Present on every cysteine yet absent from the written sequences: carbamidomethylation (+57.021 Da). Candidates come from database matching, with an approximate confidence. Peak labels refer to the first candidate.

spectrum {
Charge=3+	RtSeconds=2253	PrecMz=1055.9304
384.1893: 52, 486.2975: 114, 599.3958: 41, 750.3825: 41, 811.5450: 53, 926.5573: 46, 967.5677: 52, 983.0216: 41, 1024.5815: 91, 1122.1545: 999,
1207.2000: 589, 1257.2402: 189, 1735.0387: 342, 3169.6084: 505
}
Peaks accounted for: 1122.1545 is y20++; 1207.2000 is y22++; 1735.0387 is y15+; 486.2975 is y4+; 811.5450 is y7+; 384.1893 is int(PANT); 926.5573 is y8+; 599.3958 is y5+
Rank 1: (+42.01)-VEPANTVGLPVNPTPLLKDELDIVIPTIR
Reliability: very likely
Modified residues: acetylation on the N-terminus
Elemental formula: C144H241N35O44
Monoisotopic mass: 3164.7697 Da
Precursor error: -0.1 ppm
Cleavages seen: 7 of 28
Taxon: Arabidopsis thaliana

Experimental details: The sample was taken from Arabidopsis thaliana. Recorded for this sample: material: rosette leaf, StrepTactin affinity eluate. Cleavage enzyme: trypsin. Acquisition instrument: Q Exactive.